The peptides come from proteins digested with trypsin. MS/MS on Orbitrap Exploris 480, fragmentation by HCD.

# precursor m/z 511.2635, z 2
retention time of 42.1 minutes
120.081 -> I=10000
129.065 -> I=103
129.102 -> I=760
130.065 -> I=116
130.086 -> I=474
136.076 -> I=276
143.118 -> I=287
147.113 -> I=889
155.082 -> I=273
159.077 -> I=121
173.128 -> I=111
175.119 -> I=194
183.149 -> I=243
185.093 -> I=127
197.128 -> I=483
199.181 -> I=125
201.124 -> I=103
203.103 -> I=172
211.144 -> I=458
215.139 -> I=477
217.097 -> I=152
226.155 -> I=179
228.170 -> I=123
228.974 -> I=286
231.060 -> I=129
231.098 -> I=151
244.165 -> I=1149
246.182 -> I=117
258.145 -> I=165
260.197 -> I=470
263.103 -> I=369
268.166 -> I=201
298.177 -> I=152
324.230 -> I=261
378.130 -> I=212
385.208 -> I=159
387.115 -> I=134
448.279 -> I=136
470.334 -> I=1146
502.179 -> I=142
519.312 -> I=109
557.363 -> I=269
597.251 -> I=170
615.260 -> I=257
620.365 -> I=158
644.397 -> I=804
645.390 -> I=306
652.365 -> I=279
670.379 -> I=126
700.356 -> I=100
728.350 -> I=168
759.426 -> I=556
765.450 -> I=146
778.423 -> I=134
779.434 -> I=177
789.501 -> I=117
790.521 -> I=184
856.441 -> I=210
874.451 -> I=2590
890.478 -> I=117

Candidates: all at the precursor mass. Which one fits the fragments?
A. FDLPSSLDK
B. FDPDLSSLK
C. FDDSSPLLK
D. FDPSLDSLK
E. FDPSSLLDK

FDDSSPLLK, option C. Count the b and y ions that match: 4 for A, 5 for B, 9 for C, 5 for D and 4 for E.

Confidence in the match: secure
Identified fragments: y1 147.113; y2 260.197; y4 470.334; y5 557.363; y6 644.397; y7 759.426; y8 874.451; b2 263.103; b3 378.130; y1-H2O 129.102; y1-NH3 130.086; y8-H2O 856.441; internal-PL-CO 183.149; internal-SP 185.093; internal-PL 211.144; internal-DD 231.060; internal-SPL 298.177; internal-PLL 324.230; internal-SSPL 385.208; F immonium 120.081